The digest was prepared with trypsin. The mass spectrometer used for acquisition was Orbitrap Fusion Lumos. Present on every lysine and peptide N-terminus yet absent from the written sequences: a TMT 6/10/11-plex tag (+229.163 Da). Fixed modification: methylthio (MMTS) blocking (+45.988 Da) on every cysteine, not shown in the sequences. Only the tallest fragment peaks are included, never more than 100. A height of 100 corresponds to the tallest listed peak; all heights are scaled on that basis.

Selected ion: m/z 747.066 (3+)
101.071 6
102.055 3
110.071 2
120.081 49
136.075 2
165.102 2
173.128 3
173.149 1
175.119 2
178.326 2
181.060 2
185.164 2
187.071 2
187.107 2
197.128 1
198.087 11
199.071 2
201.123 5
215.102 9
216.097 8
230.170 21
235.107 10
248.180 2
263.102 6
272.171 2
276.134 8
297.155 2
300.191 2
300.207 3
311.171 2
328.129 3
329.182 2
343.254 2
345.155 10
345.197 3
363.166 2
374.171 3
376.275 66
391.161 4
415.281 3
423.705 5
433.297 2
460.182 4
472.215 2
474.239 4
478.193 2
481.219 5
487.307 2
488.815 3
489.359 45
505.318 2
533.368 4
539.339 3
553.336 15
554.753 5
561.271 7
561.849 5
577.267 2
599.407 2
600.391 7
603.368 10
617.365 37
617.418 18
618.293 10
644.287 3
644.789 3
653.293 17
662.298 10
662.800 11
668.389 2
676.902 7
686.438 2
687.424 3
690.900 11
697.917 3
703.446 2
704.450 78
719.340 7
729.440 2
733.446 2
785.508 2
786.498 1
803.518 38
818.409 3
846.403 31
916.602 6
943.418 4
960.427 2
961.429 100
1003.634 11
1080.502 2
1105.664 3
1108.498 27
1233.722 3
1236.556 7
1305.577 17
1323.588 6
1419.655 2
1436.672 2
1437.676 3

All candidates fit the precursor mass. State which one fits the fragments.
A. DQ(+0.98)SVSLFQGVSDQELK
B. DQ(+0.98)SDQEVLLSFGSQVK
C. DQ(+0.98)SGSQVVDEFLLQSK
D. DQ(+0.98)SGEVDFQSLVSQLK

Select D (DQ(+0.98)SGEVDFQSLVSQLK). b and y ions matched: 5 for A, 4 for B, 6 for C and 17 for D.

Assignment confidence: 99%
Explained peaks: 101.071 -> Q immonium; 102.055 -> E immonium; 120.081 -> F immonium; 173.128 -> internal SL-CO; 187.071 -> internal GE; 187.107 -> internal VS; 198.087 -> internal QS-H2O; 201.123 -> internal SL; 215.102 -> internal VD; 216.097 -> internal QS; 230.170 -> intact tag; 235.107 -> internal DF-CO; 263.102 -> internal DF; 276.134 -> internal FQ; 300.191 -> internal SLV; 311.171 -> internal QSL-H2O; 329.182 -> internal QSL; 345.155 -> internal FQS-H2O; 345.197 -> b1; 363.166 -> internal FQS; 376.275 -> y1; 391.161 -> internal DFQ; 474.239 -> b2; 478.193 -> internal DFQS; 489.359 -> y2; 561.271 -> b3; 599.407 -> y3-H2O; 600.391 -> y3-NH3; 617.418 -> y3; 618.293 -> b4; 686.438 -> y4-H2O; 687.424 -> y4-NH3; 704.450 -> y4; 785.508 -> y5-H2O; 786.498 -> y5-NH3; 803.518 -> y5; 818.409 -> a6; 846.403 -> b6; 916.602 -> y6; 943.418 -> b7-H2O; 961.429 -> b7; 1003.634 -> y7; 1080.502 -> a8; 1108.498 -> b8; 1236.556 -> b9; 1305.577 -> b10-H2O; 1323.588 -> b10; 1419.655 -> b11-NH3; 1436.672 -> b11; 1437.676 -> b11 iso1